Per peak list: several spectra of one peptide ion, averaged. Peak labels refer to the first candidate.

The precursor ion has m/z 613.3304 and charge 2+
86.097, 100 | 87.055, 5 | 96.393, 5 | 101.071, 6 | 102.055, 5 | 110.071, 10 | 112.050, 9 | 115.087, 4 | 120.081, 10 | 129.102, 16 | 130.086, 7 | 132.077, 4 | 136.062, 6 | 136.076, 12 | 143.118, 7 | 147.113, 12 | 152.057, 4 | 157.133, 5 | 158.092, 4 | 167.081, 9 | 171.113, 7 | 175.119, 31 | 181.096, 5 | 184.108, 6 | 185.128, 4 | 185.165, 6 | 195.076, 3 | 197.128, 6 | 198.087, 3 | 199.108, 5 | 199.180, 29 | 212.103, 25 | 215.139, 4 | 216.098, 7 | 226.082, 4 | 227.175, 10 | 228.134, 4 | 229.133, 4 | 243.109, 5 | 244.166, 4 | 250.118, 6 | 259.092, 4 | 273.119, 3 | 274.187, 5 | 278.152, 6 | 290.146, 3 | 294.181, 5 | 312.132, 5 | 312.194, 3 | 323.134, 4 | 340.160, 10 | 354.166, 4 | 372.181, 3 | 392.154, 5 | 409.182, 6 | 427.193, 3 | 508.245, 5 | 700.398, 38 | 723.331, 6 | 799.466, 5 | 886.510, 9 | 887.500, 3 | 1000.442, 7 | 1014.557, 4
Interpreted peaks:
y1 +R 175.119
y2 +D 290.146
y6 700.398
y7 +V 799.466
y9 +QS 1014.557
b2 +PN 212.103
b3 +Q 340.160
b4 +S 427.193
y1-NH3 158.092
y2-NH3 273.119
b2-NH3 195.076
b3-NH3 323.134
b4-H2O 409.182
a2 184.108
PT-CO internal 171.113
PT-H2O internal 181.096
VP internal 197.128
QS-H2O internal 198.087
PT internal 199.108
TL internal 215.139
QS internal 216.098
NQ internal 243.109
PTL-H2O internal 294.181
PTL internal 312.194
immonium L/I 86.097
immonium N 87.055
immonium Q 101.071
Top hit: PNQSVPTLVDR (prob. 99%)
Modified residues: none | Source protein: Stringent starvation protein A (sspA, P0ACA3) | Location: 55-65 | Taxon: Escherichia coli

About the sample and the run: Organism: Escherichia coli. Precursor fragmentation: HCD.